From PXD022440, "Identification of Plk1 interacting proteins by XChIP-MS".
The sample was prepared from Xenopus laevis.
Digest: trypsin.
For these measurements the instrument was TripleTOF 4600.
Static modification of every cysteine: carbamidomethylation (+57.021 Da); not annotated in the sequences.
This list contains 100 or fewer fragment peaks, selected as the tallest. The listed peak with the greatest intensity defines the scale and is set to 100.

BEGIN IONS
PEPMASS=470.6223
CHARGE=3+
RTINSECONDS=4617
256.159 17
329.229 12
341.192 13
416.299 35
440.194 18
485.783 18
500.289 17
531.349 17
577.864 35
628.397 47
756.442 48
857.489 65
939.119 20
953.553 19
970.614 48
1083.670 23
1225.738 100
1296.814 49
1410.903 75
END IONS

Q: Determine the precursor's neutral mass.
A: Mass (neutral) 1408.845 Da, computed as (m/z − 1.00728) × 3.

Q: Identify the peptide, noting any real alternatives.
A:
  IAAAILTQPDLRK - very high, 99%

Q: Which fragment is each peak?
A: y3+ = 416.30 | y6+ = 756.44 | y7+ = 857.49 | y8++ = 485.78 | y9+ = 1083.67 | y11+ = 1225.74 | y8-NH3+ = 953.55

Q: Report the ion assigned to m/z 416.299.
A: At m/z 416.299: y3+, corresponding to the last 3 residues (LRK), charge 1+.